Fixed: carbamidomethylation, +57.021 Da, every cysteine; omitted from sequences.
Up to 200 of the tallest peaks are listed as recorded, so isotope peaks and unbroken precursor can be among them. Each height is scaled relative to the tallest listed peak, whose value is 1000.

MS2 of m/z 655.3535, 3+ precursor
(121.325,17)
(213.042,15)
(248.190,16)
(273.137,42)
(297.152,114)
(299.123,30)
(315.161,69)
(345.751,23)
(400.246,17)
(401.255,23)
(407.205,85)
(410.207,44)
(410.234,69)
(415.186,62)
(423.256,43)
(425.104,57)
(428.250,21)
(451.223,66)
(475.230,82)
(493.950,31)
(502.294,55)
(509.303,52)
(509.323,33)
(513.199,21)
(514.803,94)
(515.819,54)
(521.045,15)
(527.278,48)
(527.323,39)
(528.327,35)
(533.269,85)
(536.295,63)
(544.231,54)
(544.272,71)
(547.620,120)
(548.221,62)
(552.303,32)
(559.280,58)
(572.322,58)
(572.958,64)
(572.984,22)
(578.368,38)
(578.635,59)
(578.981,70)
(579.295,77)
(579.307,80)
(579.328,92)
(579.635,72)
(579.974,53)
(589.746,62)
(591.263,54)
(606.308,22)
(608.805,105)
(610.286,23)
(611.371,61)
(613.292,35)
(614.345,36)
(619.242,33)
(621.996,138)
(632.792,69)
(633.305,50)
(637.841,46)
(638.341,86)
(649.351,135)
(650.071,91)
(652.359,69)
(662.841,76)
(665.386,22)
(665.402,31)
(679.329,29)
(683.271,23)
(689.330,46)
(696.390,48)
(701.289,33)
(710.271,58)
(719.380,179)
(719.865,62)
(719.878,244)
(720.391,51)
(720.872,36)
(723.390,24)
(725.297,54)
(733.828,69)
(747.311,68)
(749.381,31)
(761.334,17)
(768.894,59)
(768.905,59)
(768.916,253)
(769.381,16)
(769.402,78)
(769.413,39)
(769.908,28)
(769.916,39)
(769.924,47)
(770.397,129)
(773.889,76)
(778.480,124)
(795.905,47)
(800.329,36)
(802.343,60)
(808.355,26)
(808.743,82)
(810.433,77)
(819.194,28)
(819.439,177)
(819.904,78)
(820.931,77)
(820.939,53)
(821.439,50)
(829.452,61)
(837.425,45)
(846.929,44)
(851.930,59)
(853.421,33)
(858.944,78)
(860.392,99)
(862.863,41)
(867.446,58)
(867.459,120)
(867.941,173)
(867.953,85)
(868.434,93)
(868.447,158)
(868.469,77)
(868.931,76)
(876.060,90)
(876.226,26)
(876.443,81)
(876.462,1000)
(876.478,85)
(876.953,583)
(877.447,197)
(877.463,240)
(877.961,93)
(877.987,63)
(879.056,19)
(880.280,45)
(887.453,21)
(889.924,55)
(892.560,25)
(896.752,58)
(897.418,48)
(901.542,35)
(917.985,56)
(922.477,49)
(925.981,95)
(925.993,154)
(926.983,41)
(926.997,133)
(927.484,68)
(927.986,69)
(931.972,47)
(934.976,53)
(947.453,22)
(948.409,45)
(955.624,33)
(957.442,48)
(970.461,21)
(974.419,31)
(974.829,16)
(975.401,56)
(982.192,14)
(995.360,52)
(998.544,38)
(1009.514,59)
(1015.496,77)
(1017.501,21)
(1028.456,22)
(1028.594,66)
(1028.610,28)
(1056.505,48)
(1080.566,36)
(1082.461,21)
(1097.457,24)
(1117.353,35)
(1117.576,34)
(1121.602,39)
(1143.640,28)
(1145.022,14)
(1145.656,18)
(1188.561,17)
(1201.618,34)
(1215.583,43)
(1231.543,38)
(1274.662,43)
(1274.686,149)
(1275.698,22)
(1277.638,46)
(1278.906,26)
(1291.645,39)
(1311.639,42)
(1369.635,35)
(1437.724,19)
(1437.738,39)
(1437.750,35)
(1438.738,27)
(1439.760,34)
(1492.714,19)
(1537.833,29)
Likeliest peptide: LVNTVYMDHIILEYIK (confidence 0.99)
Formula: C92H146N20O25S
Monoisotopic mass: 1963.0489 Da
Precursor mass error: -5.2 ppm
Matched intensity: 27%
Backbone bonds with an ion: 12 of 15
Protein match: MoxR family ATPase (NEF87_004460, A0ABY6HXC1)
Residues: 219-234
Observed mass: 1963.039 Da
Fragment ions: 423.256 = y3 | 552.303 = y4 | 665.386 = y5 | 778.480 = y6 | 1028.594 = y8 | 514.803 = y8²⁺ | 1143.640 = y9 | 572.322 = y9²⁺ | 1274.686 = y10 | 637.841 = y10²⁺ | 1437.750 = y11 | 719.380 = y11²⁺ | 768.905 = y12²⁺ | 819.439 = y13²⁺ | 876.462 = y14²⁺ | 925.993 = y15²⁺ | 428.250 = b4 | 527.323 = b5 | 810.433 = y13-H2O²⁺ | 867.446 = y14-H2O²⁺ | 867.941 = y14-NH3²⁺ | 410.234 = b4-H2O | 509.303 = b5-H2O | 1056.505 = b9-NH3 | 649.351 = prec-H2O³⁺ | 719.878 = y11²⁺+i | 769.402 = y12²⁺+i | 769.908 = y12²⁺+2i | 867.953 = y14-H2O²⁺+i | 868.447 = y14-H2O²⁺+2i | 1275.698 = y10+i

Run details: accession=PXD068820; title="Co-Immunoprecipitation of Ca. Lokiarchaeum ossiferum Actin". The specimen is from Candidatus Lokiarchaeum ossiferum. Experimental condition: material: formaldehyde-crosslinked cell lysate; treatment: IgG beads (control); extract: immunoprecipitation, on-bead digest. Digestion protease: trypsin. The instrument in this experiment was timsTOF HT.